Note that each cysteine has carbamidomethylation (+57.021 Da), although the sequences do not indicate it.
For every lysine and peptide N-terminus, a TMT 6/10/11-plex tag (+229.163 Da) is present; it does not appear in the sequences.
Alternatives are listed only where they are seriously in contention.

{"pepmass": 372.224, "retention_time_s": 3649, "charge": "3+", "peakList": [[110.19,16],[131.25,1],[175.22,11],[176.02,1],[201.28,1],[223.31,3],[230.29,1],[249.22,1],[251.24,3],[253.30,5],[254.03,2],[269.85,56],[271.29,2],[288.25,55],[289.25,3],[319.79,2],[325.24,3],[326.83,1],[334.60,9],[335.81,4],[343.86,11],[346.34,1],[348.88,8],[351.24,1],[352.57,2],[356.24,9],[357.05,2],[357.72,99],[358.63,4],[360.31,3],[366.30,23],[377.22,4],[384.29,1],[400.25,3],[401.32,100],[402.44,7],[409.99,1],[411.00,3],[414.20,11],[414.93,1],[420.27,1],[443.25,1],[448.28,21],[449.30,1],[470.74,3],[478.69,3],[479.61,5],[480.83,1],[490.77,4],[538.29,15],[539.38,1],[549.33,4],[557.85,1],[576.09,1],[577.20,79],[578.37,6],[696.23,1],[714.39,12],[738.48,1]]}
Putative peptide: FAEHIIR [confident]
Mods: only the fixed ones; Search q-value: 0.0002; Protein match: Glycerol-3-phosphate acyltransferase 9 (PAPYR_8610, A0ABQ8UEY5); Protein's organism: Paratrimastix pyriformis; Observed mass: 1113.650 Da; Residues the ladder does not order: none
Ions assigned:
y1 175.22
y2 288.25
y3 401.32
y4 538.29
y4++ 269.85
y5++ 334.60
y6 738.48
b1 377.22
b2 448.28
b3 577.20
b4 714.39
b4++ 357.72
b5++ 414.20
b6++ 470.74
y5-H2O++ 325.24
b4-H2O++ 348.88
a3 549.33
parent-H2O+++ 366.30
immonium H 110.19
y3 isotope 402.44
b2 isotope 449.30
y4 isotope 539.38
b3 isotope 578.37

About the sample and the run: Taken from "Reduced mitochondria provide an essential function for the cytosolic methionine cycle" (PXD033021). Sampled organism(s): Paratrimastix pyriformis. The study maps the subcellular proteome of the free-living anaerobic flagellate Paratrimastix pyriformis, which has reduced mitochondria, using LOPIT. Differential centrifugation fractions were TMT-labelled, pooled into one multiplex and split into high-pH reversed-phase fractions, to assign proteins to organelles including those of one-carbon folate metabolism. Experimental condition: material: cells; tmt channels: differential centrifugation subcellular fractions (LOPIT). Proteolysis was carried out with trypsin. Acquired on Orbitrap Fusion with CID. Low-resolution MS/MS; allow 0.5 m/z on fragment masses.